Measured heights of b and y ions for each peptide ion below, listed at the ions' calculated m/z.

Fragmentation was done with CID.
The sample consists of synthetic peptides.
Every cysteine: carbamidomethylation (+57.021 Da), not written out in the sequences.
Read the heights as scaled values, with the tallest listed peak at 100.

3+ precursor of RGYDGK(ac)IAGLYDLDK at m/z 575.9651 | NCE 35
1073.57 : 1 b10,
1007.54 : 9 y9,
960.49 : 5 b9,
903.47 : 4 b8,
894.46 : 41 y8,
832.43 : 23 b7,
823.42 : 67 y7,
790.39 : 14 b14^2,
766.40 : 11 y6,
732.88 : 12 b13^2,
719.35 : 34 b6,
676.34 : 6 b12^2,
653.31 : 36 y5,
618.82 : 8 b11^2,
589.33 : 1 y10^2,
549.24 : 1 b5,
537.29 : 50 b10^2,
504.27 : 12 y9^2,
492.22 : 2 b4,
490.25 : 9 y4,
480.75 : 22 b9^2,
452.24 : 100 b8^2,
447.73 : 26 y8^2,
416.72 : 38 b7^2,
412.21 : 7 y7^2,
383.70 : 3 y6^2,
375.22 : 2 y3,
360.18 : 23 b6^2,
262.14 : 4 y2

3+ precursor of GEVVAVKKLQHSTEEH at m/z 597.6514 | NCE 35
1108.54 : 3 y9,
1052.65 : 3 b10,
980.44 : 4 y8,
924.59 : 2 b9,
867.36 : 2 y7,
818.44 : 57 b15^2,
811.50 : 4 b8,
802.94 : 31 y14^2,
753.92 : 97 b14^2,
739.30 : 13 y6,
703.87 : 100 y12^2,
689.40 : 4 b13^2,
683.41 : 2 b7,
668.35 : 41 y11^2,
638.87 : 4 b12^2,
618.82 : 12 y10^2,
602.24 : 4 y5,
555.31 : 13 b6,
554.77 : 8 y9^2,
526.83 : 3 b10^2,
515.21 : 4 y4,
490.73 : 5 y8^2,
456.25 : 6 b5,
434.18 : 1 y7^2,
414.16 : 1 y3,
385.21 : 4 b4,
370.15 : 5 y6^2,
286.14 : 20 b3,
285.12 : 7 y2,
258.11 : 5 y4^2,
187.07 : 7 b2

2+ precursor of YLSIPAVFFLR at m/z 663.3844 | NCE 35
1049.61 : 7 y9,
962.58 : 1 y8,
849.50 : 100 y7,
645.36 : 4 b6,
582.34 : 2 y4,
477.27 : 10 b4,
425.25 : 1 y7^2,
364.19 : 6 b3,
277.15 : 6 b2

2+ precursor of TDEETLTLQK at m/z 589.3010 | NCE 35
1076.55 : 3 y9,
1031.49 : 11 b9,
961.52 : 56 y8,
903.43 : 6 b8,
832.48 : 36 y7,
790.35 : 7 b7,
703.43 : 61 y6,
689.30 : 28 b6,
602.39 : 37 y5,
576.21 : 11 b5,
538.78 : 4 y9^2,
489.30 : 100 y4,
481.26 : 9 y8^2,
475.17 : 23 b4,
388.26 : 24 y3,
346.12 : 13 b3,
275.17 : 9 y2,
217.08 : 25 b2

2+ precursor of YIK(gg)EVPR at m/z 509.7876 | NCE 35
855.50 : 2 y6,
844.46 : 2 b6,
747.40 : 23 b5,
742.42 : 100 y5,
648.34 : 7 b4,
519.29 : 22 b3,
500.28 : 59 y4,
428.26 : 20 y6^2,
371.24 : 78 y3,
277.15 : 14 b2,
272.17 : 43 y2,
175.12 : 4 y1

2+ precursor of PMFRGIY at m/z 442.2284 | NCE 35
786.40 : 36 y6,
702.38 : 45 b6,
655.36 : 100 y5,
589.29 : 4 b5,
532.27 : 4 b4,
508.29 : 5 y4,
376.17 : 1 b3,
352.19 : 47 y3,
295.17 : 4 y2,
266.64 : 2 b4^2,
229.10 : 15 b2,
182.08 : 23 y1

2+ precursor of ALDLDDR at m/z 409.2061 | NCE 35
633.28 : 100 y5,
528.27 : 3 b5,
518.26 : 15 y4,
373.69 : 5 y6^2,
317.15 : 1 y5^2,
300.16 : 15 b3,
290.15 : 11 y2,
185.13 : 25 b2,
175.12 : 3 y1

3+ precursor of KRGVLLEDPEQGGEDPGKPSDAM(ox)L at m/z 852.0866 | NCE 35
1643.72 : 2 y16,
1623.80 : 4 b15,
1289.57 : 6 y13,
1265.68 : 2 b11,
1232.55 : 2 y12,
1175.52 : 1 y11,
1138.56 : 11 b22^2,
1137.63 : 4 b10,
1103.04 : 9 b21^2,
1046.48 : 7 y10,
1045.53 : 2 b20^2,
953.49 : 22 b18^2,
944.40 : 2 y18^2,
931.46 : 55 y9,
911.53 : 71 b8,
889.44 : 1 b17^2,
879.88 : 2 y17^2,
834.40 : 5 y8,
822.36 : 61 y16^2,
812.40 : 100 b15^2,
796.50 : 7 b7,
777.38 : 4 y7,
754.89 : 15 b14^2,
709.32 : 2 y14^2,
690.37 : 3 b13^2,
667.46 : 2 b6,
661.86 : 4 b12^2,
649.29 : 18 y6,
633.35 : 9 b11^2,
569.32 : 3 b10^2,
554.38 : 2 b5,
466.23 : 1 y9^2,
456.27 : 8 b8^2